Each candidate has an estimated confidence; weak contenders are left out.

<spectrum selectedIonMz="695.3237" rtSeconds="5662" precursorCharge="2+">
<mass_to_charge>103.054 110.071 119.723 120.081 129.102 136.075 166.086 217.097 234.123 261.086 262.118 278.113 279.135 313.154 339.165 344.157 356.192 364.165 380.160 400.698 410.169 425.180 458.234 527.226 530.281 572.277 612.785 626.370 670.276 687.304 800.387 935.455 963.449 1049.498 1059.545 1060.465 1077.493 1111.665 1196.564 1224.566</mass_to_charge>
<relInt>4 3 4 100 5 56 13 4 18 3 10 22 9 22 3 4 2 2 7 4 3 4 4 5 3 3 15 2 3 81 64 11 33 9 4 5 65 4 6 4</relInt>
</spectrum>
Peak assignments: [(166.086, "y1"), (313.154, "y2"), (458.234, "b4"), (572.277, "b5"), (687.304, "b6"), (344.157, "b6++"), (800.387, "b7"), (400.698, "b7++"), (963.449, "b8"), (1077.493, "b9"), (1224.566, "b10"), (612.785, "b10++"), (410.169, "y3-NH3"), (670.276, "b6-NH3"), (1060.465, "b9-NH3"), (935.455, "a8"), (1049.498, "a9"), (1196.564, "a10"), (234.123, "NF-CO internal"), (262.118, "NF internal"), (278.113, "YN internal"), (425.180, "YNF internal"), (120.081, "imm. F"), (136.075, "imm. Y")]
Peptide: RATENDIYNFF, 99%
Modified residues: none | Formula: C63H88N16O20 | Share of listed intensity explained: 90% | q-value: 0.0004 | Precursor neutral mass: 1388.633 Da | Residues whose order the peaks leave open: R1-E4

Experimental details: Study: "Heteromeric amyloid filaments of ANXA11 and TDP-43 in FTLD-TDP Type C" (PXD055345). The sample derives from Homo sapiens. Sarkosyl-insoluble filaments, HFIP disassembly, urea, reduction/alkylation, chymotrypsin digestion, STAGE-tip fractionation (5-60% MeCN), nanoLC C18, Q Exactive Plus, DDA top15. Proteins were proteolysed with chymotrypsin. The mass spectrometer used was Q Exactive Plus, with HCD as the fragmentation method.